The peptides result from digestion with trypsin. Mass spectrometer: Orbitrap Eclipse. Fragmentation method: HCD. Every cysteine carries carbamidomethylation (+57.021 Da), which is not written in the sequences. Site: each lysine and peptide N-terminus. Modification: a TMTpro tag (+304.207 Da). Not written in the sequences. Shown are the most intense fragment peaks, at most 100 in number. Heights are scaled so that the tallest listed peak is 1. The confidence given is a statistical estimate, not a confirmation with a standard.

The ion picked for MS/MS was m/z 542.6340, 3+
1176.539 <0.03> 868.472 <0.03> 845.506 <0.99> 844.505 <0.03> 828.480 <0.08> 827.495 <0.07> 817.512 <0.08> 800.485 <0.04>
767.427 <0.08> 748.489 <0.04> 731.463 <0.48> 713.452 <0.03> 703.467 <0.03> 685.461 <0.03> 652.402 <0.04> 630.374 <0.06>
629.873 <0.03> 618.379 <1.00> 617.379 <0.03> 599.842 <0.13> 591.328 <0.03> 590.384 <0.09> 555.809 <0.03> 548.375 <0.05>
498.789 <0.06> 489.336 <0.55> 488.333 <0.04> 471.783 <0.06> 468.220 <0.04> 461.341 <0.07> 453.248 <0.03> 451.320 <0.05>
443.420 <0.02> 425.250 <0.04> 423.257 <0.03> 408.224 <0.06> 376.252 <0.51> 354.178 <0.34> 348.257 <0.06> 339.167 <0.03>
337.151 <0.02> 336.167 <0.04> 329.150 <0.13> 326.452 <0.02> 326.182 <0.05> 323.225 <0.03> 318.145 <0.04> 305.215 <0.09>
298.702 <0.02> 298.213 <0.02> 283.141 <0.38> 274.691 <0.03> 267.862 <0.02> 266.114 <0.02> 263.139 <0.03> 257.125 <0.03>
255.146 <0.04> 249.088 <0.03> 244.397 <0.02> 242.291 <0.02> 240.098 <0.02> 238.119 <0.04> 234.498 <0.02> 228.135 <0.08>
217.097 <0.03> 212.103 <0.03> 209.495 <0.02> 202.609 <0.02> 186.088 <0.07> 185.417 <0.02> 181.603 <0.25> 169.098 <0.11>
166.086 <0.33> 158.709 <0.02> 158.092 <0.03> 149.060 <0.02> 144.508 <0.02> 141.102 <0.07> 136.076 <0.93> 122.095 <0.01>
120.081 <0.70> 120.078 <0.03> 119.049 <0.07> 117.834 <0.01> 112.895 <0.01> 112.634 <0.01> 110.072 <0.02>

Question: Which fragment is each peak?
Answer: 618.379 (b3+); 845.506 (b5+); 136.076 (Y immonium); 120.081 (F immonium); 489.336 (b2+); 376.252 (b1+); 731.463 (b4+); 283.141 (internal NPA); 354.178 (internal PANA); 166.086 (y1+); 329.150 (y2+); 169.098 (internal PA); 590.384 (a3+); 305.215 (cleaved tag); 817.512 (a5+); 828.480 (b5-NH3+); 228.135 (internal LN); 186.088 (internal AN); 827.495 (b5-H2O+); 461.341 (a2+); 141.102 (internal PA-CO); 348.257 (a1+); 713.452 (b4-H2O+); 257.125 (internal ANA); 453.248 (internal PANAV); 212.103 (internal NP); 158.092 (internal AN-CO); 703.467 (a4+); 263.139 (internal VY)

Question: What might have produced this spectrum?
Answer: AIELNPANAVYF - 0.99

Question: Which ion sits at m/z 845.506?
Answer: The ion b5+ gives the peak at m/z 845.506; it corresponds to the first 5 residues (AIELN), charge 1+.

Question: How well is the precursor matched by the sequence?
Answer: m/z (calc) = 542.6335; error = +1.0 ppm.